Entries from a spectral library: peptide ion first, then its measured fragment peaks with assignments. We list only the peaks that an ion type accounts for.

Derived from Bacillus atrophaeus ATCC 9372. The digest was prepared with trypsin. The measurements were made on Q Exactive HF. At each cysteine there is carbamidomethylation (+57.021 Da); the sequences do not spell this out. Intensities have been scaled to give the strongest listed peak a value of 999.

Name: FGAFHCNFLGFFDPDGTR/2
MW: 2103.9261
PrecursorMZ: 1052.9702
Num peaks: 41
175.118 62 y1
205.096 35 b2
276.133 62 b3
285.133 29 internal-FH
298.097 40 internal-HC
316.161 18 y3-NH3
333.187 399 y3
413.190 24 internal-GAFH
528.239 34 y5-NH3
532.266 118 a5
545.266 999 y5
559.203 26 internal-FHCN
560.260 148 b5
660.287 59 y6
692.299 22 a6
720.288 86 b6
807.361 78 y7
817.303 24 b7-NH3
834.328 50 b7
841.870 83 y14++
915.398 25 b16++
953.410 37 a8
954.421 68 y8
964.362 17 b8-NH3
981.400 100 b8
1011.449 211 y9
1044.449 45 prec-NH3++
1066.491 30 a9
1094.486 113 b9
1124.535 119 y10
1151.499 46 b10
1271.597 79 y11
1298.581 46 b11
1368.620 17 y12-NH3
1385.640 121 y12
1445.640 34 b12
1528.655 23 y13-NH3
1543.638 26 b13-NH3
1545.673 170 y13
1560.667 186 b13
1772.752 38 b15
Confidence: 0.99

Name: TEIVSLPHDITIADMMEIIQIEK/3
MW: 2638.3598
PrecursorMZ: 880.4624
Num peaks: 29
185.128 170 internal-IA
185.164 114 internal-IV-CO
197.128 105 internal-IT-H2O
203.102 545 a2
213.159 110 internal-IV
215.139 135 internal-IT
231.097 999 b2
242.149 222 internal-IQ
243.133 129 internal-EI
258.143 172 y2-H2O
276.154 151 y2
300.154 114 internal-IAD
344.180 504 b3
350.144 125 internal-PHD
389.238 159 y3
500.270 184 y4-NH3
517.298 279 y4
630.379 347 y5
743.468 300 y6
753.385 156 b14++
872.510 500 y7
999.007 105 y17++
999.507 248 y17++ isotope
1003.549 471 y8
1134.570 177 y9
1188.613 127 b11-H2O
1206.640 263 b11
1249.618 344 y10
1320.663 313 y11
Confidence: 0.99

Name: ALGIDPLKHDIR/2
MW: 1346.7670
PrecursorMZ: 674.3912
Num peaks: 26
110.071 40 imm H
143.118 105 internal-LG-CO
157.133 273 a2
171.113 39 internal-LG
175.119 163 y1
183.150 31 internal-PL-CO
185.128 167 b2
211.143 25 internal-PL
213.087 27 internal-DP
242.150 210 b3
286.139 80 internal-GID
288.202 999 y2
339.240 53 internal-PLK
403.230 38 y3
439.763 210 y7++
470.264 54 b5
497.278 31 y8++
540.288 148 y4
582.332 119 y10++
591.321 118 internal-PLKHD
668.382 108 y5
781.466 28 y6
878.520 585 y7
993.541 215 y8
1060.580 256 b10
1163.642 111 y10
Confidence: 0.99

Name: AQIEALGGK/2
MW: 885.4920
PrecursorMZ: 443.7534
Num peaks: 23
84.045 73 imm E-H2O
84.081 837 imm K-NH3
86.097 648 imm L/I
102.055 90 imm E
129.102 414 y1-H2O
130.086 80 y1-NH3
147.113 111 y1
172.108 77 a2
183.076 620 b2-NH3
186.123 52 y2-H2O
200.103 999 b2
201.086 45 internal-EA
204.134 75 y2
215.138 59 internal-IE-CO
243.134 90 internal-IE
261.155 453 y3
313.185 47 b3
314.168 159 internal-IEA
374.241 182 y4
399.230 237 y8-H2O++
556.310 89 y6-H2O
574.319 467 y6
687.403 677 y7
Confidence: 0.99